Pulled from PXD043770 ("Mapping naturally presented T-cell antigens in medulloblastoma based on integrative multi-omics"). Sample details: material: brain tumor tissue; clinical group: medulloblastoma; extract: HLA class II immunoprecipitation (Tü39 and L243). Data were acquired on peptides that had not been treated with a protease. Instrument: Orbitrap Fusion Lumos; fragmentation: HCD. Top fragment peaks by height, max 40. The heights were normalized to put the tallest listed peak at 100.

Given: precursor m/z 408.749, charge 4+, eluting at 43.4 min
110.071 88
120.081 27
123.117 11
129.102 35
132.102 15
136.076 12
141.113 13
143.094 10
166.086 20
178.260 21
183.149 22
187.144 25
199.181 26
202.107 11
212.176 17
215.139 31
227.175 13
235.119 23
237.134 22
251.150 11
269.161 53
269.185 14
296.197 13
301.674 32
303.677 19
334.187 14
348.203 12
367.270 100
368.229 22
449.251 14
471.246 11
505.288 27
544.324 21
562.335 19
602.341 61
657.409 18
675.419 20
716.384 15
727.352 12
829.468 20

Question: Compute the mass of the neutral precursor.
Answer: 1630.967 Da, obtained as 4 × (m/z − 1.00728).

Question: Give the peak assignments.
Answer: 110.071 is immonium H, 132.102 is y1, 251.150 is y2-H2O, 269.161 is y2, 301.674 is y5^2, 334.187 is int(PHV), 348.203 is int(PIH), 368.229 is y3, 449.251 is int(PIHT), 471.246 is int(PHVH), 505.288 is y4, 562.335 is int(PIHTI), 602.341 is y5, 675.419 is int(PIHTII), 716.384 is y6, 829.468 is y7

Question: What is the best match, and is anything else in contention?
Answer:
1. KPIHTIILNPHVHL (confident)

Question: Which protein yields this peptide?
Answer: Calcium/calmodulin-dependent protein kinase type II subunit delta (CAMK2D, Q13557), residues 408 to 421.

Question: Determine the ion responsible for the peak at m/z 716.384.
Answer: m/z 716.384 is labelled y6, which refers to the last 6 residues (NPHVHL), charge 1+.